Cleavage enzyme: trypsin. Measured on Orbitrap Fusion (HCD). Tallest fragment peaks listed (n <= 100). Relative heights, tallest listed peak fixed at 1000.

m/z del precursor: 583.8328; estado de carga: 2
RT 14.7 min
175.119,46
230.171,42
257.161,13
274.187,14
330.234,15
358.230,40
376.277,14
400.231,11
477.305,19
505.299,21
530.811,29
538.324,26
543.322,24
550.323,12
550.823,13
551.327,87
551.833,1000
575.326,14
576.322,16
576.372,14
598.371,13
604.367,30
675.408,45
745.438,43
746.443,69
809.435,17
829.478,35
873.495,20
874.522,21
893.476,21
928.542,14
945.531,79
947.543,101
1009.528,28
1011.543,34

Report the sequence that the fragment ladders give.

With m/z 583.8328 and charge 2+, the precursor has a neutral mass of 1165.651 Da.

The y ladder begins at 19.018 (water plus a proton) and is read from the C-terminus:
y1 175.119: +156.101 = R
y2 274.187: +99.068 = V
y? 809.435: +535.248 = an unresolved gap
Last y -> MH+ (whole peptide): 357.22 = Q with the terminal +229.16

b ions read from the N-terminal end; the starting point is a proton (1.007):
b1 358.230: +357.223 = Q with the terminal +229.16
b2 505.299: +147.069 = F
b3 604.367: +99.068 = V
b4 675.408: +71.041 = A
b5 746.443: +71.035 = A
b6 893.476: +147.033 = M(+15.99)
From the final b ion to the full peptide (MH+, water subtracted): 255.17 = a mass that would fit R + V

Matched peptide: [TMT6plex]-QFVAAM[Oxidation]VR. Calculated mass: 1165.648 Da.

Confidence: 0.99
Explained peaks: 175.119: y1+ | 230.171: whole tag | 257.161: y2-NH3+ | 274.187: y2+ | 330.234: a1+ | 358.230: b1+ | 477.305: a2+ | 505.299: b2+ | 551.833: precursor-CH4SO++ | 576.372: a3+ | 598.371: y6-CH4SO+ | 604.367: b3+ | 675.408: b4+ | 745.438: y7-CH4SO+ | 746.443: b5+ | 809.435: y7+ | 829.478: b6-CH4SO+ | 893.476: b6+ | 928.542: b7-CH4SO+